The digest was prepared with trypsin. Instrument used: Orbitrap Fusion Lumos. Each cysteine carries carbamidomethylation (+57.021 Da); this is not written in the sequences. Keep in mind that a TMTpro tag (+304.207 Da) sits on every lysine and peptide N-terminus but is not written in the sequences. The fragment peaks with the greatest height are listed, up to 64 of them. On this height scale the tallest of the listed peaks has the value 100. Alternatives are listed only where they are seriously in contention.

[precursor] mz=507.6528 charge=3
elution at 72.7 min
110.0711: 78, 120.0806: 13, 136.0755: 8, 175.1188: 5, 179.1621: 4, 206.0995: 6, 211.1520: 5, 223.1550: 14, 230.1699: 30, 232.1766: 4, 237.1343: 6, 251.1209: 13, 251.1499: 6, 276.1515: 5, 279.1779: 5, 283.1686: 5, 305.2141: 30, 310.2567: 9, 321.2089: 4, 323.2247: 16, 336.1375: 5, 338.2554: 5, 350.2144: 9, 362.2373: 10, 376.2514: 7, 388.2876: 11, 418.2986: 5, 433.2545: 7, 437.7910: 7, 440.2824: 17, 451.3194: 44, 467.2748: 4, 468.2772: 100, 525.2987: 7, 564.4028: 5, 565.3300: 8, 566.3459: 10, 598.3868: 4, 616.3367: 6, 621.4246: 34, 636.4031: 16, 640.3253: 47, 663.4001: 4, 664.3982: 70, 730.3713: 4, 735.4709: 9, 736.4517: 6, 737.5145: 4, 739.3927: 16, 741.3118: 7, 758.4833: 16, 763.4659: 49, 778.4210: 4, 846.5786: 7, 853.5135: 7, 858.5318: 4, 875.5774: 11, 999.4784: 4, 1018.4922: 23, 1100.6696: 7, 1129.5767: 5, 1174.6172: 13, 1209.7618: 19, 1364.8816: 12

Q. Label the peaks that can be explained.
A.
y1 +K 451.3194
y3 +IG 621.4246
y4 +H 758.4833
b1 +Y 468.2772
b2 +P 565.3300
b3 +V 664.3982
b4 +V 763.4659
a1 440.2824
a3 636.4031
a4 735.4709
int(HI-CO) 223.1550
int(VH) 237.1343
int(HI) 251.1499
int(PVVH) 433.2545
H immonium 110.0711
Y immonium 136.0755
intact tag 305.2141

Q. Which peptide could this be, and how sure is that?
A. YPVVHIGK
Reliability: 95%
Alternatives: none close